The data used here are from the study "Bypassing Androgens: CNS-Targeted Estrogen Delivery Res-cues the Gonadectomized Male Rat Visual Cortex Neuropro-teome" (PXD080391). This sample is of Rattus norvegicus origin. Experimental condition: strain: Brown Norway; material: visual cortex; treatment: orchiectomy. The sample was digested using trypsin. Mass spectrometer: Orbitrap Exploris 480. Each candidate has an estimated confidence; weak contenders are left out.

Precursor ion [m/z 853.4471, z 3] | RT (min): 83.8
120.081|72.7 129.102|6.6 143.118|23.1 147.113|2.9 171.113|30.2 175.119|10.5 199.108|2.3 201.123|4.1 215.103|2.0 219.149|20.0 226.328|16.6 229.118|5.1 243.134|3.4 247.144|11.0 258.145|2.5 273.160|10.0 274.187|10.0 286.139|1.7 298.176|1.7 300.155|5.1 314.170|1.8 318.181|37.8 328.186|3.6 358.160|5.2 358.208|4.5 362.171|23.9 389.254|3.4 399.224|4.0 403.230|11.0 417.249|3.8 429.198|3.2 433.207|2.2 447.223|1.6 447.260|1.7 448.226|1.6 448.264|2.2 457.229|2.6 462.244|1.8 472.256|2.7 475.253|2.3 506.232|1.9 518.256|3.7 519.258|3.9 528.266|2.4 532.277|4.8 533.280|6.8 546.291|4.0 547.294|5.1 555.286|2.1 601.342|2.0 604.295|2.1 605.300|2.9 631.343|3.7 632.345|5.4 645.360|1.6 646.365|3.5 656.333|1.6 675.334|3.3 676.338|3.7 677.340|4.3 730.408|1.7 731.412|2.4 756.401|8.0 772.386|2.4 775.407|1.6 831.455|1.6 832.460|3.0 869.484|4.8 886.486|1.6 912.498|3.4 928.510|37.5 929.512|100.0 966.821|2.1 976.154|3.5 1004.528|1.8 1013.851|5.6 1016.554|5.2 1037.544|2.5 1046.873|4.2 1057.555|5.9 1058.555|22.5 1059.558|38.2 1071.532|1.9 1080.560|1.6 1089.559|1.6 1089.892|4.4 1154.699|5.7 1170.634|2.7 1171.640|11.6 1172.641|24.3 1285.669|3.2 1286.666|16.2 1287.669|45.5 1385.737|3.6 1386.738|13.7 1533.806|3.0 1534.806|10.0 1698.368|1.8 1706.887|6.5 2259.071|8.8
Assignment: QKIEGSEPTTPFNLFIGNLNPNK
Certainty: 0.90
Other contenders: none
Backbone bonds with an ion: 8 of 22
Source protein: Nucleolin (Ncl, P13383)
Location: 300-322
Organism: Rattus norvegicus
Neutral mass: 2557.319 Da
Residues the ladder does not order: Q1-E7, P8-T10, P11-L14, G17-L19, P21-N22
Assigned peaks:
mz,ion
147.113,y_1
358.208,y_3
472.256,y_4
756.401,y_7
869.484,y_8
1016.554,y_9
772.386,b_7
1071.532,b_10
129.102,y_1-18
120.081,b_2-18(2+)